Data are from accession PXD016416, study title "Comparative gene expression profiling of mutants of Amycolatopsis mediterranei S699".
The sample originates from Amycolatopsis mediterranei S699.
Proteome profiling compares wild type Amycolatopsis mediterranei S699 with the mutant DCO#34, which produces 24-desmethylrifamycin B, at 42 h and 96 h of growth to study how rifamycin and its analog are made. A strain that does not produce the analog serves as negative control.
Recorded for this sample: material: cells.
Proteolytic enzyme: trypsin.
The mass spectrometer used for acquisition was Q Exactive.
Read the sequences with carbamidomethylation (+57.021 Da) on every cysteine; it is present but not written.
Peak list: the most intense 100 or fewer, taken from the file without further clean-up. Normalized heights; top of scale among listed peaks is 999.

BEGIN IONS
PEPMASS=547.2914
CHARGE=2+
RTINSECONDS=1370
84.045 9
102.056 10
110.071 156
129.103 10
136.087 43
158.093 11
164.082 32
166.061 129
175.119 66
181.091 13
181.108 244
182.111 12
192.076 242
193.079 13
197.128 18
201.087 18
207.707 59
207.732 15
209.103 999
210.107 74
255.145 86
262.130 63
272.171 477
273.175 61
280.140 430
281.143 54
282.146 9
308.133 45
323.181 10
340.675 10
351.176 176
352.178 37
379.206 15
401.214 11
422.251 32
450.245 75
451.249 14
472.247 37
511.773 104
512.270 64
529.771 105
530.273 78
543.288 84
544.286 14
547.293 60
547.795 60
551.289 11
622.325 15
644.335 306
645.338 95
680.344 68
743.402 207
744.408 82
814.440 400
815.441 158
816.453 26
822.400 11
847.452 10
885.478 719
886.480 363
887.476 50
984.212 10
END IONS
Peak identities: 175.119 [y1 +R], 272.171 [y2 +P], 401.214 [y3 +E], 472.247 [y4 +A], 543.288 [y5 +A], 644.335 [y6 +T], 743.402 [y7 +V], 814.440 [y8 +A], 885.478 [y9 +A], 511.773 [y10++ +H], 209.103 [b2 +AH], 280.140 [b3 +A], 351.176 [b4 +A], 450.245 [b5 +V], 551.289 [b6 +T], 622.325 [b7 +A], 158.093 [y1-NH3], 255.145 [y2-NH3], 262.130 [b3-H2O], 181.108 [a2], 323.181 [a4], 422.251 [a5], 547.293 [prec++], 201.087 [int AE], 379.206 [int HAAV], 84.045 [imm(E-H2O)], 102.056 [imm(E)], 110.071 [imm(H)], 182.111 [a2 isotope], 210.107 [b2 isotope], 273.175 [y2 isotope], 281.143 [b3 isotope], 282.146 [b3 2nd isotope], 352.178 [b4 isotope], 451.249 [b5 isotope], 512.270 [y10++ isotope], 544.286 [y5 isotope], 547.795 [prec++ isotope], 645.338 [y6 isotope], 744.408 [y7 isotope], 815.441 [y8 isotope], 886.480 [y9 isotope], 887.476 [y9 2nd isotope]
First choice: AHAAVTAAEPR
Confidence: confident
Runners-up: none found
Mods: none; Molecular formula: C46H76N16O15; Intensity explained: 86%; Backbone bonds with an ion: 10 of 10; From protein: DUF885 domain-containing protein (RAM_11845, A0A9R0U7N8); Position in protein: 50-60; Organism: Amycolatopsis mediterranei